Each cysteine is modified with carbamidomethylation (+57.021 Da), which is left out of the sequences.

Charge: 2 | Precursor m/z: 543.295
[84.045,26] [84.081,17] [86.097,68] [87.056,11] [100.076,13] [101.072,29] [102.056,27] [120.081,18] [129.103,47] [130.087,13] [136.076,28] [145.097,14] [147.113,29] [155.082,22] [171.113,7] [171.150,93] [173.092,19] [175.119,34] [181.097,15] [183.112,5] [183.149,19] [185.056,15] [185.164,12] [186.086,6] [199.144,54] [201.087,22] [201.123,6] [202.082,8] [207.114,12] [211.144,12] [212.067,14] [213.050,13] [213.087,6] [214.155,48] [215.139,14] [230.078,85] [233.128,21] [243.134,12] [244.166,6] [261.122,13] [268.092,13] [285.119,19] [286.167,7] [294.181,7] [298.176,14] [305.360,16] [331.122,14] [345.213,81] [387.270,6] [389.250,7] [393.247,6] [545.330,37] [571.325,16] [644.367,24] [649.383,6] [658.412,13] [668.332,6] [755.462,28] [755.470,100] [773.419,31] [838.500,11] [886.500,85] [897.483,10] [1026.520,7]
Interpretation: DNTPISLPTK (99%)
Bonds covered: 6 of 9 | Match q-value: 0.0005 | Protein's organism: Verticillium dahliae | Measured neutral mass: 1084.575 Da | Residues whose order the peaks leave open: D1-N2, S6-L7, P8-T9
Annotation: imm(K-NH3) 84.081, imm(L/I) 86.097, imm(N) 87.056, y(1)-H2O 129.103, y(1)-NH3 130.087, y(1) 147.113, a(2) 202.082, b(2)-H2O 212.067, b(2)-NH3 213.050, b(2) 230.078, int PIS 298.176, b(3) 331.122, y(3) 345.213, y(5) 545.330, y(6) 658.412, y(7) 755.470, y(8)-H2O 838.500

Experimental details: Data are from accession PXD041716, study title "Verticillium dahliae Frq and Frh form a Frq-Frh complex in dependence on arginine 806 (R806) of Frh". Biological source: Verticillium dahliae JR2. Recorded for this sample: strain: JR2; material: mycelium; medium: simulated xylem medium; time: 2 days; extract: GFP pull-down eluate. Cleaved with trypsin. Data were collected on Q Exactive HF. Processing: isotope clusters collapsed and converted to charge 1; other peaks left as measured.